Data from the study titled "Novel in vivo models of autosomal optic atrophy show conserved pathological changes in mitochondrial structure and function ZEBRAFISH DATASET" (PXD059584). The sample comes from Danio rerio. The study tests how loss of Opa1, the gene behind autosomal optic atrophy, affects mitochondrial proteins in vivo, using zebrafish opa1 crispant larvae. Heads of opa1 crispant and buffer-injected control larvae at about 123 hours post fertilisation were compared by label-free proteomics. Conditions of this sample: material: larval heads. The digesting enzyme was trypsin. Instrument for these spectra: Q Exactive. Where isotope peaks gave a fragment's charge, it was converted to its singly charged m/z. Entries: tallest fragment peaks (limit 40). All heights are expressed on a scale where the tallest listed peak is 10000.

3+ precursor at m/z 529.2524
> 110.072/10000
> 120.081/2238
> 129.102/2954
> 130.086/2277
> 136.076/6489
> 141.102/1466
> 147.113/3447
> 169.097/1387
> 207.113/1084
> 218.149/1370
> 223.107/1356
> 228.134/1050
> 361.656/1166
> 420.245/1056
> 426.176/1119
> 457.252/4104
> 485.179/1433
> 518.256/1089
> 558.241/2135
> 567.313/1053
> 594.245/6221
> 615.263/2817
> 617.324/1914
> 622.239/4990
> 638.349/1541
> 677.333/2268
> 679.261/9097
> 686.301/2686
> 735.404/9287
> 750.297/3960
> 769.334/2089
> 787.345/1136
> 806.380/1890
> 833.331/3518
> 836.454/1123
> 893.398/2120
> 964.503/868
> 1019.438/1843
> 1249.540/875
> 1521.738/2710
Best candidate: HM(ox)EAHGATPAFTTAK
Certainty: 99%
Modifications: oxidation on M2; Chemical formula: C68H104N20O22S; Explained intensity: 74%; Bond coverage: 10 of 14; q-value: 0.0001; Protein: Hydroxysteroid dehydrogenase-like protein 2 (hsdl2, Q6P5L8); Protein positions: 284-298
Peak assignments: {"110.072": "immonium H", "735.404": "y(7)", "679.261": "b(6)", "594.245": "a(5)", "622.239": "b(5)", "750.297": "b(7)", "833.331": "b(8)-18", "147.113": "y(1)", "129.102": "y(1)-18", "615.263": "b(6)-64", "686.301": "b(7)-64", "130.086": "y(1)-17", "120.081": "immonium F", "558.241": "b(5)-64", "1019.438": "b(10)", "638.349": "y(6)", "141.102": "int PA-28", "485.179": "b(4)", "169.097": "int PA", "218.149": "y(2)", "787.345": "b(8)-64", "836.454": "y(8)", "426.176": "b(8)^2+", "420.245": "y(4)", "567.313": "y(5)", "1249.540": "b(12)-18", "964.503": "y(10)"}